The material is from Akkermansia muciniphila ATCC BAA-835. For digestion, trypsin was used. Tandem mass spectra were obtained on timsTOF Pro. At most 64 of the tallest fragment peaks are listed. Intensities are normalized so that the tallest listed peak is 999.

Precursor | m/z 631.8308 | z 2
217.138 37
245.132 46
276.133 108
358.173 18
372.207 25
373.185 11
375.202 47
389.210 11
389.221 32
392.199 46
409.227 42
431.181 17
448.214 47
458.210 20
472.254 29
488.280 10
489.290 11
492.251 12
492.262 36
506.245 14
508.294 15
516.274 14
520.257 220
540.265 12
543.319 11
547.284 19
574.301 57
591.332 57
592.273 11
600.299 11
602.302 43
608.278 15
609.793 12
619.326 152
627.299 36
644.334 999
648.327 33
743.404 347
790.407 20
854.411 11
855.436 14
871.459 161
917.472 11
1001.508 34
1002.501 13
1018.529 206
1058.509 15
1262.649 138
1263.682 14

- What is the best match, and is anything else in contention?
  MLFQVPVSGER
Reliability: 0.99

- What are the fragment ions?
  217.138 a2
245.132 b2
276.133 int(FQ)
372.207 y7 2+
375.202 int(FQV)
392.199 b3
448.214 y4
472.254 int(FQVP)
492.262 a4
520.257 b4
547.284 y5
591.332 a5
602.302 b5-NH3
619.326 b5
644.334 y6
743.404 y7
871.459 y8
1001.508 y9-NH3
1018.529 y9
1262.649 parent

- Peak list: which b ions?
  b2, b3, b4 and b5.

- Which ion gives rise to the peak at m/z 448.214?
  m/z 448.214 represents y4, namely the last 4 residues (SGER), charge 1+.

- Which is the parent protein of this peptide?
  Alpha-galactosidase (Amuc_1187, B2URC7), residues 61 to 71.